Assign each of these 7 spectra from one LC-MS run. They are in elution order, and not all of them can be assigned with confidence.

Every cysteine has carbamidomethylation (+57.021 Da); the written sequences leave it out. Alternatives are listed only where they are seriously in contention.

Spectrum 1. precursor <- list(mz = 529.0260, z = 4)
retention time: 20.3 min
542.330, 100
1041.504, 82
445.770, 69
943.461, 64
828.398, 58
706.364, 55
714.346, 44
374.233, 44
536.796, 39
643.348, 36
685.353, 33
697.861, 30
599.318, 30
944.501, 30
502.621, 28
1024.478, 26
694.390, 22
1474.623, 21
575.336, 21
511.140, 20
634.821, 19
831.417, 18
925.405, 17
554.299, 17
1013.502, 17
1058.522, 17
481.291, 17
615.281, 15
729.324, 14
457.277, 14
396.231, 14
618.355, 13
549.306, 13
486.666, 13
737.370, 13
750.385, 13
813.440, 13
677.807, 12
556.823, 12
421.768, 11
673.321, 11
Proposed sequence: VVRDEN[+0.9840]NNVKLECPAINK (0.95)
Precursor error: +5.5 ppm | Neutral mass: 2112.075 Da
Identified fragments: y3 at 374.233, y5 at 542.330, y7 at 831.417, y8 at 944.501, y9(2+) at 536.796, y11(2+) at 643.348, b5 at 599.318, b6 at 714.346, b7 at 828.398, b9 at 1041.504, b12(2+) at 706.364, b8-17 at 925.405, b9-17 at 1024.478, b12-17(2+) at 697.861, a9 at 1013.502

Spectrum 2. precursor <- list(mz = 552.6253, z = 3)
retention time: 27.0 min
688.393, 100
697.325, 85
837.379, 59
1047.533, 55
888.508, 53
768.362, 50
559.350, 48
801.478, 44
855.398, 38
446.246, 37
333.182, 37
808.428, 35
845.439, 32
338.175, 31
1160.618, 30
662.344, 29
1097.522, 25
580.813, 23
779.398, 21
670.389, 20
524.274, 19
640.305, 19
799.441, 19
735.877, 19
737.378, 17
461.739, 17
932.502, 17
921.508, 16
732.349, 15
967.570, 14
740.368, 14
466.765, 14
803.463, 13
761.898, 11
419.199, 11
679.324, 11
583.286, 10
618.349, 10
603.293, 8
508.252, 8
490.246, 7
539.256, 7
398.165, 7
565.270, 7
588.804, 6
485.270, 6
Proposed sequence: SHISTGGGASLELLEGK (0.98)
Precursor error: +0.9 ppm | Neutral mass: 1654.854 Da
Identified fragments: y3 at 333.182, y5 at 559.350, y6 at 688.393, y7 at 801.478, y8 at 888.508, b6 at 583.286, b7 at 640.305, b8 at 697.325, b9 at 768.362, b10 at 855.398, b12 at 1097.522, b14(2+) at 662.344, y6-18 at 670.389, b5-18 at 508.252, b6-18 at 565.270, b8-18 at 679.324, b10-18 at 837.379, b10-18(2+) at 419.199, a9 at 740.368

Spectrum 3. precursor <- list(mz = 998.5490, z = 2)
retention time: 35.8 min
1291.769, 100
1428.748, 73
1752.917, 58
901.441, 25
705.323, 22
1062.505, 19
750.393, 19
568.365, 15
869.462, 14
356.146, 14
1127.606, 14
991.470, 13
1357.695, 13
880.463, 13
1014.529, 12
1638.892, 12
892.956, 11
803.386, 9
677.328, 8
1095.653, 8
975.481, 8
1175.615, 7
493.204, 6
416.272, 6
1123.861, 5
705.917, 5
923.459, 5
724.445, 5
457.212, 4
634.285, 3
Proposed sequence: [+27.9949]-IAPEEHPVLLTEAPLNPK (0.25)
Neutral mass: 1995.083 Da
Identified fragments: y8 at 869.462, y10 at 1095.653, y12 at 1291.769, b6 at 705.323, b8 at 901.441, b9 at 1014.529, b10 at 1127.606, b12 at 1357.695, b13 at 1428.748, b15 at 1638.892, b16 at 1752.917, y13-18(2+) at 705.917, a6 at 677.328, int PEE at 356.146, int PEEH at 493.204

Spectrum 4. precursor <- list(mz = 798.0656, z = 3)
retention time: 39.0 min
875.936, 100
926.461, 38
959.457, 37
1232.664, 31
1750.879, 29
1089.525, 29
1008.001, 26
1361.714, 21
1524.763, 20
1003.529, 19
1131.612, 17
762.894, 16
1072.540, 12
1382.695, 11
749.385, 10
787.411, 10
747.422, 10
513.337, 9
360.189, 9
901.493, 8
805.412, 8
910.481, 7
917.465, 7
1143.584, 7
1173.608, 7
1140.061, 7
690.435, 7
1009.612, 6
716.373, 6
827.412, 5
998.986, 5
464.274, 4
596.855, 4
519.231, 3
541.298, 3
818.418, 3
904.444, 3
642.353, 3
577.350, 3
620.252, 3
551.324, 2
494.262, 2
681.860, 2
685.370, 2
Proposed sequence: LTYYTPEYETKDTD[-18.0106]ILAAFR (0.35); alternatively LTYYTPEYETKD[-18.0106]TDILAAFR (0.35); alternatively LTYYTPEYETKDT[-18.0106]DILAAFR (0.15)
The site of the modification is ambiguous.
Neutral mass: 2391.175 Da
Identified fragments, taking the likeliest candidate: y5 at 577.350, y6 at 690.435, y9 at 1003.529, y10 at 1131.612, y11 at 1232.664, y12 at 1361.714, y13 at 1524.763, y13(2+) at 762.894, y14(2+) at 827.412, y15 at 1750.879, y15(2+) at 875.936, y16(2+) at 926.461, y17(2+) at 1008.001, y18(2+) at 1089.525, y19(2+) at 1140.061, y14-18(2+) at 818.418, y16-18(2+) at 917.465, y17-18(2+) at 998.986, b3-18 at 360.189

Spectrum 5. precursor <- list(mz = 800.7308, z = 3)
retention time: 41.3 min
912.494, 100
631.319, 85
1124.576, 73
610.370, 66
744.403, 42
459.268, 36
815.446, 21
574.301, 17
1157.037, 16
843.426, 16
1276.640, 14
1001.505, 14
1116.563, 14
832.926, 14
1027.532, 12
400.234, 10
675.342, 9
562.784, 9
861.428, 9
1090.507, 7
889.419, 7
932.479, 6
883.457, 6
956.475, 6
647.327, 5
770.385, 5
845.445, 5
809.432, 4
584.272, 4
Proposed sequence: LGFDLESVASQEPDPALGN[+0.9840]GGLGR (0.90)
Precursor error: +4.2 ppm | Neutral mass: 2399.171 Da
Identified fragments: y5 at 459.268, y6 at 574.301, y7 at 631.319, y8 at 744.403, y9 at 815.446, y10 at 912.494, y11 at 1027.532, y12 at 1124.576, y12(2+) at 562.784, y16(2+) at 770.385, b6 at 675.342, b8 at 861.428, b9 at 932.479, b8-18 at 843.426, b10-18 at 1001.505

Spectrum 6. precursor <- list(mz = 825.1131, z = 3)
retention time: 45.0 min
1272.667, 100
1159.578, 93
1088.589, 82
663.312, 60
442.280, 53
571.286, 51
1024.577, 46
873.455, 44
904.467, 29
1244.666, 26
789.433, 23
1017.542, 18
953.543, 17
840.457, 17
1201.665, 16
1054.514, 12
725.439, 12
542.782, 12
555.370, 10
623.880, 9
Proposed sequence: [+27.9949]-RSVYEPLQTGLIAIDSM[+15.9949]IPIGR (0.30); alternatively RS[+27.9949]VYEPLQTGLIAIDSM[+15.9949]IPIGR (0.05)
The site of the modification is ambiguous.
Neutral mass: 2472.317 Da
Identified fragments, taking the likeliest candidate: y4 at 442.280, y5 at 555.370, y7 at 789.433, y8 at 904.467, y9 at 1017.542, y10 at 1088.589, y11 at 1201.665, b5 at 663.312, b7 at 873.455, b10 at 1159.578, b11 at 1272.667, y7-64 at 725.439, y9-64 at 953.543, b9-18(2+) at 542.782, b10-18(2+) at 571.286, a11 at 1244.666

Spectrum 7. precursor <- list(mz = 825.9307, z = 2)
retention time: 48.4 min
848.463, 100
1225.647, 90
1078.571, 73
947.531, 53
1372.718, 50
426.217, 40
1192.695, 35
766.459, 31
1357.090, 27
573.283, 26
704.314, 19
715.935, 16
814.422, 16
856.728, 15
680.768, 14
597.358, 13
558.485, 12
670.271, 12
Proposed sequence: [+27.9949]-LHFFMVGFAPLTSR (0.40)
Neutral mass: 1649.847 Da
Identified fragments: y8 at 848.463, y9 at 947.531, y10 at 1078.571, y11 at 1225.647, y12 at 1372.718, b3 at 426.217, b4 at 573.283, b5 at 704.314

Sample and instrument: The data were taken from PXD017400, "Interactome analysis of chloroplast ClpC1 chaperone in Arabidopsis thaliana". The sample derives from Arabidopsis thaliana. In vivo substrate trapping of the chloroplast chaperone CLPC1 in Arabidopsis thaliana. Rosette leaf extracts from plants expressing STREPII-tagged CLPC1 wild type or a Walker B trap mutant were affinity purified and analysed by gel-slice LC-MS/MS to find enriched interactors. Conditions of this sample: material: rosette leaf, StrepTactin affinity eluate. enzyme=trypsin. Acquired on Q Exactive.